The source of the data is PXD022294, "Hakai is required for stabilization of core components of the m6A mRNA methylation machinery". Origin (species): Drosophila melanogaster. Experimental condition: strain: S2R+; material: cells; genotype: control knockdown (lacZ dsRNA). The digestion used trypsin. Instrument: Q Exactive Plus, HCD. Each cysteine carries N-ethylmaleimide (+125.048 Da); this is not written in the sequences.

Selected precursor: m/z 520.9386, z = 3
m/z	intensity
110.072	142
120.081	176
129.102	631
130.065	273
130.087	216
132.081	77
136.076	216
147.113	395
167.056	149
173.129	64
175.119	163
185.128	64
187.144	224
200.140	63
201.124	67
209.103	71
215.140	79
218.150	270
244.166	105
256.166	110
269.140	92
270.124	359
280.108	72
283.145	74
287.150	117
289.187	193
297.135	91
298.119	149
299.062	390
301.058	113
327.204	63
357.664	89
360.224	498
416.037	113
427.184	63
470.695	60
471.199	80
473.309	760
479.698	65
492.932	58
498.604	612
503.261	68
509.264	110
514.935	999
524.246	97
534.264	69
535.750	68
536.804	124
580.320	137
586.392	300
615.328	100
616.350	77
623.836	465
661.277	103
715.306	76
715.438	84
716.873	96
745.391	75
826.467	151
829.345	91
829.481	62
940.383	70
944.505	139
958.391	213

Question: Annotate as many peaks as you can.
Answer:
y(1) +K: 147.11
y(2) +A: 218.15
y(3) +A: 289.19
y(4) +A: 360.22
y(5) +I: 473.31
y(6) +I: 586.39
y(7) +E: 715.44
y(8) +N: 829.48
y(9) +D: 944.51
y(10)(2+) +K: 536.80
y(11)(2+) +S: 580.32
y(12)(2+) +S: 623.84
y(13)(2+) +W: 716.87
y(1)-H2O: 129.10
y(1)-NH3: 130.09
y(2)-H2O: 200.14
y(2)-NH3: 201.12
y(12)-NH3(2+): 615.33
b(2)-H2O: 297.14
b(2)-NH3: 298.12
b(4)-H2O: 471.20
b(6)-NH3: 715.31
b(6)-H2O(2+): 357.66
b(7)-NH3: 829.35
b(8)-NH3: 958.39
b(8)-NH3(2+): 479.70
b(9)-H2O(2+): 535.75
a(2): 287.15
precursor-H2O(3+): 514.94
int(IA): 185.13
int(IAA): 256.17
int(IAAA): 327.20

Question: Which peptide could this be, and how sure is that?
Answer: QWSSKDNEIIAAAK (prob. 99%)

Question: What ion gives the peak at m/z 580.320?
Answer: For m/z 580.320, the assignment is y(11)(2+): the last 11 residues (SKDNEIIAAAK), charge 2+.

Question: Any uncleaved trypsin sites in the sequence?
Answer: 1 skipped, after K5.

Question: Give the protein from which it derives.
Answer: Vinculin (Vinc, O46037), residues 805 to 818.

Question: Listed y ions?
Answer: y1, y2, y3, y4, y5, y6, y7, y8, y9, y10, y11, y12 and y13.